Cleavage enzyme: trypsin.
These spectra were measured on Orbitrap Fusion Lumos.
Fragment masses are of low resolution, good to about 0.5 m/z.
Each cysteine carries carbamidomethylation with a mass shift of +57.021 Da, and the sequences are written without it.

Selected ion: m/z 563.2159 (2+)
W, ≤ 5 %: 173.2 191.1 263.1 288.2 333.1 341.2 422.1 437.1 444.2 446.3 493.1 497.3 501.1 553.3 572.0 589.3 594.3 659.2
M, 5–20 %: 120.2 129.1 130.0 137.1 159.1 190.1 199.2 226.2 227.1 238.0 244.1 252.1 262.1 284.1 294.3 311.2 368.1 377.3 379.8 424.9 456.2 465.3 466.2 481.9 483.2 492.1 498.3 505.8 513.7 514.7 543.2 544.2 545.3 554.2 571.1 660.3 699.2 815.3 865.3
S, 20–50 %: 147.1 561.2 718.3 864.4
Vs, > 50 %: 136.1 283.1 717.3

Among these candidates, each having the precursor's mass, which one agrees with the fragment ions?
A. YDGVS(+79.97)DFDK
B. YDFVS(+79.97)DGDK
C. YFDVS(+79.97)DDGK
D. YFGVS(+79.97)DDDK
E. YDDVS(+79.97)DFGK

D, which is YFGVS(+79.97)DDDK.

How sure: 0.99
Assignments: F immonium = 120.2, y(1)-H2O+ = 129.1, y(1)+ = 147.1, y(2)-H2O+ = 244.1, y(2)+ = 262.1, a(2)+ = 283.1, b(2)+ = 311.2, b(3)+ = 368.1, y(3)+ = 377.3, y(8)++ = 481.9, y(4)+ = 492.1, y(5)-H3PO4+ = 561.2, y(5)+ = 659.2, y(6)-H3PO4+ = 660.3, y(7)-H3PO4+ = 717.3, y(7)-H3PO4+ 13C = 718.3, y(7)+ = 815.3, y(8)-H3PO4+ or b(7)+ = 864.4